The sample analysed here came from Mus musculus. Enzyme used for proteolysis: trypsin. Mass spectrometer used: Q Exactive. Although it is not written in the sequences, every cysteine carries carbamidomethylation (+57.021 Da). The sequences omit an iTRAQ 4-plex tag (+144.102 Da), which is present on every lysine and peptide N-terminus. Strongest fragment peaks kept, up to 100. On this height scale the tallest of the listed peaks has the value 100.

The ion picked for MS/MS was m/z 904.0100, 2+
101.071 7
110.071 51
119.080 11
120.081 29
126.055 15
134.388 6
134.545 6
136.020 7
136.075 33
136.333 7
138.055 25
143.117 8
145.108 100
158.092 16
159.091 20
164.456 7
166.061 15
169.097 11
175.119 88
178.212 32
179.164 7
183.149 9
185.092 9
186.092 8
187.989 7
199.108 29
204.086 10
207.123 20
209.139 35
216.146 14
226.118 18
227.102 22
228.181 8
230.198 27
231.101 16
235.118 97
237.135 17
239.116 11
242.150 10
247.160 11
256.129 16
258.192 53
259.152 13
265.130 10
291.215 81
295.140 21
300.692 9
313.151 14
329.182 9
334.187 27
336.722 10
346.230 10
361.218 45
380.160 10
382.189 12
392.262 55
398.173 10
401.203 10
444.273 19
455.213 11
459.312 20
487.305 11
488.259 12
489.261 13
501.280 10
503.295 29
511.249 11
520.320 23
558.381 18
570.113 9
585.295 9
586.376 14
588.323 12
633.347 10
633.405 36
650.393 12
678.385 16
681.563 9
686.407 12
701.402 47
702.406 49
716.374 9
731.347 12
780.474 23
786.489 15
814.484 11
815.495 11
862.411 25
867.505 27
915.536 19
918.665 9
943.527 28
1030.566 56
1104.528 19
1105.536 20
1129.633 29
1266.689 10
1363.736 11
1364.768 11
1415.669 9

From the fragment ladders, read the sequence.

Precursor: m/z 904.0100; charge: 2+; neutral mass: 1806.005 Da.

The y-ion series, read from the C-terminus, with a start of 19.018 (water plus a proton):
y1 291.215: +272.197 = K(+144.10)
y2 392.262: +101.047 = T
y3 520.320: +128.058 = Q
y4 633.405: +113.085 = L/I
y5 780.474: +147.069 = F
y6 867.505: +87.031 = S
y7 1030.566: +163.061 = Y
y8 1129.633: +99.067 = V
y9 1266.689: +137.056 = H
y10 1363.736: +97.047 = P
Taking the last y ion from MH+ leaves 443.28 = tentatively L/I + W, after taking off the terminal +144.10, order unknown

We read the b series from the N-terminus, starting from a proton (1.007):
b1 258.192: +257.185 = L/I with the terminal +144.10
b2 444.273: +186.081 = W
b4 678.385: +234.112 = tentatively A + Y, or F + S, or H + P, order unknown

For the matched peptide, IWPHVYSFLQTK, the calculated mass is 1806.007 Da. Note that the steps do not separate L from I.

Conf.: 0.99
Assignments: 291.215 y1 +K; 392.262 y2 +T; 520.320 y3 +Q; 633.405 y4 +L; 780.474 y5 +F; 867.505 y6 +S; 1030.566 y7 +Y; 1129.633 y8 +V; 1266.689 y9 +H; 1363.736 y10 +P; 258.192 b1 +I; 444.273 b2 +W; 678.385 b4 +PH; 503.295 y3-NH3; 230.198 a1; 650.393 a4; 334.187 int PHV; 380.160 int YSF-H2O; 398.173 int YSF; 731.347 int PHVYSF; 101.071 immonium Q; 110.071 immonium H; 120.081 immonium F; 136.075 immonium Y; 159.091 immonium W; 145.108 intact tag